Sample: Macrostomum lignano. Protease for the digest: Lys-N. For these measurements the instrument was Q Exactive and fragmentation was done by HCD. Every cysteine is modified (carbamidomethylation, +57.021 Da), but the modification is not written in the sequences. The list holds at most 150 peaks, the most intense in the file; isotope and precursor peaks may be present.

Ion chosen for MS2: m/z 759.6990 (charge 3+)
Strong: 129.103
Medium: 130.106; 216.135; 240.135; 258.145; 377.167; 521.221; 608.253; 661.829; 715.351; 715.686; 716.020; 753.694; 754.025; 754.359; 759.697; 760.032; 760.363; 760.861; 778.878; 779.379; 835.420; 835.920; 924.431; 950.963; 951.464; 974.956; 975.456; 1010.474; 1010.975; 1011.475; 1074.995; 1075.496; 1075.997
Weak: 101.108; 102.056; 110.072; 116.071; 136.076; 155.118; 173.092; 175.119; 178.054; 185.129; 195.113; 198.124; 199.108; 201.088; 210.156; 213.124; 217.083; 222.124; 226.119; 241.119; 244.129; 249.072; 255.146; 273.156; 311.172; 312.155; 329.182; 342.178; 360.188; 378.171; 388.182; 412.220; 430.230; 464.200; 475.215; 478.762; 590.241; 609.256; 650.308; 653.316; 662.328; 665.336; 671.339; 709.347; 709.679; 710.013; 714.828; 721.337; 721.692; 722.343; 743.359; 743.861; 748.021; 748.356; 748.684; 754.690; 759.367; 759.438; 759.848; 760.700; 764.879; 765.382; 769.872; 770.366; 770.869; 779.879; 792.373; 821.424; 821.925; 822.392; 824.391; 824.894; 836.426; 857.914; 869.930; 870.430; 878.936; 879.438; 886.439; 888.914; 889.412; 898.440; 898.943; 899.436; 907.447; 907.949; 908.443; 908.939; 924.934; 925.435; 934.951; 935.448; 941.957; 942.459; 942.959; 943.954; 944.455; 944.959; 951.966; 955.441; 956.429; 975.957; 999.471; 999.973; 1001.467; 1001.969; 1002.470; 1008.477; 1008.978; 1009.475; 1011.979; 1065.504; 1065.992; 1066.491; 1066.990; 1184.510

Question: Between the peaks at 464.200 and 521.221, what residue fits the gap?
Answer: The step is 57.021; glycine (G) has residue mass 57.021 and matches it.

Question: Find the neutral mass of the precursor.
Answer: 2276.075 Da = 3 × (m/z − 1.00728).

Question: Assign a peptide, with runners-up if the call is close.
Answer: KEATAEAVRHGGDYALSGSKDD (prob. 99%)

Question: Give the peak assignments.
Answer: p+++ M+1 at 760.032 | p+++ at 759.697 | p+++ M+2 at 760.363 | y20++ at 1010.474 | b2-H2O at 240.135 | y20++ M+1 at 1010.975 | y3 at 377.167 | y21++ at 1074.995 | y21++ M+1 at 1075.496 | b15++ at 778.878 | y6 at 608.253 | p-NH3+++ M+1 at 754.359 | p-NH3+++ at 754.025 | internal-SK at 216.135 | b16++ at 835.420 | b15++ M+1 at 779.379 | y20++ M+2 at 1011.475 | b13++ at 661.829 | b19++ M+1 at 951.464 | y5 at 521.221 | b19++ at 950.963 | y21++ M+2 at 1075.997 | y19++ M+1 at 975.456 | b16++ M+1 at 835.920 | b2 at 258.145 | y18++ at 924.431 | p-H2O+++ at 753.694 | y19++ at 974.956 | p-NH3+++ M+2 at 754.690 | b3 at 329.182 | b13++ M+1 at 662.328 | a1 at 101.108 | y18++ M+1 at 924.934 | p+++ M+3 at 760.700 | b2-NH3 at 241.119 | y7 at 721.337 | Imm-H at 110.072 | internal-SK-H2O at 198.124 | y9 at 955.441 | b19-H2O++ M+1 at 942.459 | y21-H2O++ at 1065.992 | b19-H2O++ at 941.957 | y4 at 464.200 | b17++ at 878.936 | b15-NH3++ at 770.366 | y21-H2O++ M+1 at 1066.491 | b14++ at 743.359 | b18++ M+1 at 907.949 | y17++ at 888.914 | y20-H2O++ M+1 at 1001.969 | y16++ at 824.391 | b18++ at 907.447 | b15++ M+2 at 779.879 | b16++ M+2 at 836.426 | b3-H2O at 311.172 | y20-H2O++ at 1001.467 | b17++ M+1 at 879.438 | y21-H2O++ M+2 at 1066.990 | b19++ M+2 at 951.966 | y2 at 249.072 | internal-GSK-H2O at 255.146 | b3-NH3 at 312.155 | y18++ M+2 at 925.435 | b18++ M+2 at 908.443 | b4-H2O at 412.220 | y19++ M+2 at 975.957 | b14++ M+1 at 743.861 | y17++ M+1 at 889.412 | y6 M+1 at 609.256 | Imm-Y at 136.076 | y16++ M+1 at 824.894 | b19-H2O++ M+2 at 942.959 | internal-EA at 201.088 | b18-H2O++ M+1 at 898.943 | internal-AT at 173.092 | internal-GSK at 273.156 | y19+++ at 650.308 | b17-H2O++ at 869.930 | b17-H2O++ M+1 at 870.430 | y8-NH3++ at 388.182 | internal-SGSK at 360.188 | y8 at 792.373 | internal-KD at 244.129 | b18-H2O++ at 898.440 | Imm-E at 102.056 | b15-NH3++ M+1 at 770.869 | y7 M+1 at 722.343 | y20++ M+3 at 1011.979 | y3 M+1 at 378.171 | y20-H2O++ M+2 at 1002.470 | b13-NH3++ at 653.316 | y6-H2O at 590.241 | b18++ M+3 at 908.939 | b15-H2O++ at 769.872 | y12 at 1184.510 | b4 at 430.230 | b9++ at 478.762 | internal-AL at 185.129